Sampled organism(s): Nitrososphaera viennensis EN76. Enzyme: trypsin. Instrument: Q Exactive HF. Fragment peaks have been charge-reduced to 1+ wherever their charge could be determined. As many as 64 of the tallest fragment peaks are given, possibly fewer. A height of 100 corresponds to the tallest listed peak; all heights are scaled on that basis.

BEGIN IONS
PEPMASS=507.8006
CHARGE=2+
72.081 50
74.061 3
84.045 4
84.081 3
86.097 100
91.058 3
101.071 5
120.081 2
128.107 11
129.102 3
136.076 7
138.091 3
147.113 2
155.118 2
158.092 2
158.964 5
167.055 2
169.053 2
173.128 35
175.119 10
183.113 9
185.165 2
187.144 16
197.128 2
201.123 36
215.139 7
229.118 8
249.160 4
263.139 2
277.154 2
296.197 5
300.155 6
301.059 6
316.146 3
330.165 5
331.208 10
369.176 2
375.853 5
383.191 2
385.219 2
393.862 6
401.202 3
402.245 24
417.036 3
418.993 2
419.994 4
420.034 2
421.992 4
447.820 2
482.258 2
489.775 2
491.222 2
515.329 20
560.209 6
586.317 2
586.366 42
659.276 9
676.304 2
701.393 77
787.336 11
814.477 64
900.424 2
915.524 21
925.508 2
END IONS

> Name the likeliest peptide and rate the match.
1) VTIDAIAGVR - 99%

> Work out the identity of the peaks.
175.119 y1; 331.208 y3; 402.245 y4; 515.329 y5; 586.366 y6; 701.393 y7; 814.477 y8; 915.524 y9; 201.123 b2; 158.092 y1-NH3; 385.219 y4-NH3; 183.113 b2-H2O; 296.197 b3-H2O; 482.258 b5-H2O; 173.128 a2; 187.144 TI-CO internal; 197.128 TI-H2O internal; 215.139 TI internal; 229.118 ID internal; 300.155 IDA internal; 330.165 TID internal; 401.202 TIDA internal; 72.081 immonium V; 74.061 immonium T; 86.097 immonium L/I

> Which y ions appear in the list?
y1, y3, y4, y5, y6, y7, y8 and y9.